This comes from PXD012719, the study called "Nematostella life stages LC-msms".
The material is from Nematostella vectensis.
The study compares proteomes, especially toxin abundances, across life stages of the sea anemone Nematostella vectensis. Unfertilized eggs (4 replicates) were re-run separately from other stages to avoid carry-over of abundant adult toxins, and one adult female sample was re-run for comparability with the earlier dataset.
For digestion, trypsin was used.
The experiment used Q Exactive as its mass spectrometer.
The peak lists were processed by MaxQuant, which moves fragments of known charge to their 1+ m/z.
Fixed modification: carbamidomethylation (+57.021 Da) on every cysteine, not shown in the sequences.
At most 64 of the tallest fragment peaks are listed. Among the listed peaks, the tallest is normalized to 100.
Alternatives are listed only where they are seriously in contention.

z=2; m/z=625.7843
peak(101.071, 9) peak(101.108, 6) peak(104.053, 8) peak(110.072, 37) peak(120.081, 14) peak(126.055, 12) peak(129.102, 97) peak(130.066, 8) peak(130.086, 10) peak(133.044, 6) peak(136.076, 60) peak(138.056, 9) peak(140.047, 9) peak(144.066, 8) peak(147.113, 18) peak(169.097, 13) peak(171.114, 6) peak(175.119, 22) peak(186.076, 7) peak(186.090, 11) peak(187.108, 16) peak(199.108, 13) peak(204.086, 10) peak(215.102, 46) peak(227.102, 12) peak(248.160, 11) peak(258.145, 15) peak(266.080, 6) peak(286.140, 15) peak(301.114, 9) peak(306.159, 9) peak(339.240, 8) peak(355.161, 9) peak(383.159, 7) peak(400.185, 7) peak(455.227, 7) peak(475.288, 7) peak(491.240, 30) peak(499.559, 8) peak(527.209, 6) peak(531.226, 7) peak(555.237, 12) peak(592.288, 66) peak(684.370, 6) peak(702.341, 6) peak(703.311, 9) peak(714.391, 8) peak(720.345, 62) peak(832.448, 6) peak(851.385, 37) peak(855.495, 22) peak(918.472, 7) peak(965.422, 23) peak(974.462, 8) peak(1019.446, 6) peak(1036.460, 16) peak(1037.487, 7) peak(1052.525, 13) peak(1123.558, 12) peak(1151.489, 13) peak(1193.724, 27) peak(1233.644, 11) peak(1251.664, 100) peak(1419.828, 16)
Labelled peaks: y1 +R at 175.119, y2 +M at 306.159, y4 +GQ at 491.240, y5 +T at 592.288, y6 +Q at 720.345, y7 +M at 851.385, y8 +N at 965.422, y9 +A at 1036.460, y10 +D at 1151.489, b2 +VD at 215.102, b3 +A at 286.140, b4 +N at 400.185, b5 +M at 531.226, y6-H2O at 702.341, y6-NH3 at 703.311, y9-NH3 at 1019.446, b4-NH3 at 383.159, a2 at 187.108, a3 at 258.145, int. DAN at 301.114, immonium Q at 101.071, immonium M at 104.053
Sequences that fit:
1. VDANMQTGQMR | 0.99
Modified residues: none
Monoisotopic mass: 1249.5543 Da
Share of listed intensity explained: 39%
Backbone bonds with an ion: 9 of 10
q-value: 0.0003
Source protein: Glutamate--cysteine ligase (NEMVEDRAFT_v1g180776, A7RQE0)
Position in protein: 468-478